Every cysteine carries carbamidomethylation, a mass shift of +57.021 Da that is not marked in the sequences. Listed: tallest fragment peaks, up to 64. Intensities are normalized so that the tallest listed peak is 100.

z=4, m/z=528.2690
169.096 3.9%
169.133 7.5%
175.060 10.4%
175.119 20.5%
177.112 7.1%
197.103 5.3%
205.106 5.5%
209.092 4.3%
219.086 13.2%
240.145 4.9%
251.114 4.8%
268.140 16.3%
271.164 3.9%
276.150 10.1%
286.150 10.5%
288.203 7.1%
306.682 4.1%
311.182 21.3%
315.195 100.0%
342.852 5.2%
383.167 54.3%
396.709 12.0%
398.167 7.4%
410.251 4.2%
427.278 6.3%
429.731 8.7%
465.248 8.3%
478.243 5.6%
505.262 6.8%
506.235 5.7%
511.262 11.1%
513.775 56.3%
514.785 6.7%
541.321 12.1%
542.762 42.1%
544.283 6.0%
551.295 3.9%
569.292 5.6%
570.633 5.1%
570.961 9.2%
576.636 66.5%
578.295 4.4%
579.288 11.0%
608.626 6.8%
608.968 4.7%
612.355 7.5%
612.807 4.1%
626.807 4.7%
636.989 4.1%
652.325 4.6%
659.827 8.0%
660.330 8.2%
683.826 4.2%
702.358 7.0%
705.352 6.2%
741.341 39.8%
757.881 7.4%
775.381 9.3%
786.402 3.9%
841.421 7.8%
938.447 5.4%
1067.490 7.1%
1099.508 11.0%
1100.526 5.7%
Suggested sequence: (pyro)-QRDPVGRYEPAGGDANRLR [99%]
Monoisotopic mass: 2109.0464 Da
Intensity explained: 79%
Protein match: Latent-transforming growth factor beta-binding protein 2 (LTBP2, Q14767)
Position in protein: 36-54
Organism: Homo sapiens
Observed mass: 2109.047 Da
Peak assignments: 175.119 = y(1) +R, 288.203 = y(2) +L, 315.195 = y(5)++ +ANR, 429.731 = y(8)++ +GGD, 465.248 = y(9)++ +A, 513.775 = y(10)++ +P, 342.852 = y(10)+++, 578.295 = y(11)++ +E, 659.827 = y(12)++ +Y, 511.262 = y(14)+++ +GR, 544.283 = y(15)+++ +V, 576.636 = y(16)+++ +P, 268.140 = b(2) +(pyro)-QR, 383.167 = b(3) +D, 579.288 = b(5) +PV, 396.709 = b(7)++ +GR, 478.243 = b(8)++ +Y, 542.762 = b(9)++ +E, 626.807 = b(11)++ +PA, 683.826 = b(13)++ +GG, 741.341 = b(14)++ +D, 427.278 = y(3)-NH3, 541.321 = y(4)-NH3, 271.164 = y(4)-NH3++, 612.355 = y(5)-NH3, 306.682 = y(5)-NH3++, 841.421 = y(8)-NH3, 505.262 = y(10)-NH3++, 569.292 = y(11)-H2O++, 757.881 = y(14)-NH3++, 251.114 = b(2)-NH3, 775.381 = b(7)-NH3, 938.447 = b(8)-NH3, 1067.490 = b(9)-NH3, 240.145 = a(2), 551.295 = a(5), 169.096 = int. PA, 398.167 = int. PAGGD, 410.251 = int. PVGR, 506.235 = int. GRYE, 702.358 = int. PVGRYE, 660.330 = y(12)++ 13C

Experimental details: The sample under study is from Homo sapiens. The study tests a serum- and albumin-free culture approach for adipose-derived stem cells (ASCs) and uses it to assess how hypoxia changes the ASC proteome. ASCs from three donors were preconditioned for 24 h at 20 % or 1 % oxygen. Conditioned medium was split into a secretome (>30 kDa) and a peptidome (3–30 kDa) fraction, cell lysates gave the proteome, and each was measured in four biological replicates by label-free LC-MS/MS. Sample details: strain: primary adipose-derived stem cells; medium: StemPro E8 serum- and albumin-free medium; time: 24 h preconditioning; method: nanoUPLC C18 reversed phase, Q Exactive Plus, positive mode, label-free. MS2 fragmentation method: HCD.